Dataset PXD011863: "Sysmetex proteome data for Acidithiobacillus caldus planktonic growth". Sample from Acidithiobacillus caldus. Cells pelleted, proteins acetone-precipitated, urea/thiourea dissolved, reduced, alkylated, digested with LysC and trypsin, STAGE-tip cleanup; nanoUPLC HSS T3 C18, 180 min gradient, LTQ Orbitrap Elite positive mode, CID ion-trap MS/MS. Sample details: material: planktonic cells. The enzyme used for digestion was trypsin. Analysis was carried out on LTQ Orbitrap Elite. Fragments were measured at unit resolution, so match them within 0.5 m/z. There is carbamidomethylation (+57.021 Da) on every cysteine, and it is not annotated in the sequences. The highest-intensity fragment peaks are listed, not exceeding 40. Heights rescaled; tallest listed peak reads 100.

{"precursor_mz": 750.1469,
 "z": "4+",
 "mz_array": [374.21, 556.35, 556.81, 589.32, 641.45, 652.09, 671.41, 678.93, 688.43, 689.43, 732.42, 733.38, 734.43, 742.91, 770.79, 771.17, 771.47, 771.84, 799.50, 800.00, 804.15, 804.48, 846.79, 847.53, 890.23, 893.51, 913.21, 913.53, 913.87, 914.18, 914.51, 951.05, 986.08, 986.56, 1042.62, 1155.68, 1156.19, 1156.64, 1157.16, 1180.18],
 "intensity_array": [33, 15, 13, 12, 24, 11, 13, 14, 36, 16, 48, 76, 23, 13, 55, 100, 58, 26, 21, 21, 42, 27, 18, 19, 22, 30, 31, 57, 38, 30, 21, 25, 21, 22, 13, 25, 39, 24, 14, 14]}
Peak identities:
| m/z | ion |
|---|---|
| 374.21 | y(3)+ +RAK |
| 641.45 | y(6)+ +PGL |
| 556.35 | y(11)++ |
| 742.91 | y(14)++ +EIM |
| 799.50 | y(15)++ +I |
| 893.51 | y(17)++ +GM |
| 986.08 | y(19)++ +AN |
| 1042.62 | y(20)++ +I |
| 1155.68 | y(22)++ +PE |
| 771.17 | y(22)+++ |
| 804.15 | y(23)+++ +V |
| 846.79 | y(24)+++ +E |
| 913.53 | y(26)+++ +AQ |
| 589.32 | b(5)+ |
| 688.43 | b(6)+ +V |
| 671.41 | b(6)-NH3+ |
| 689.43 | b(6)+ isotope |
Best hit: LFAQEVPEIANGMIEIMGAARDPGLRAK
Reliability: 0.90
Calculated mass: 2996.5576 Da | Mass error: +0.3 ppm | Backbone bonds with an ion: 12 of 27 | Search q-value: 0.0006 | Protein's organism: Acidithiobacillus caldus | Order taken from the database: L1-F2, A3-Q4, P7-E8, A10-N11, G12-M13, E15-M17, G18-D22, P23-L25, R26-K28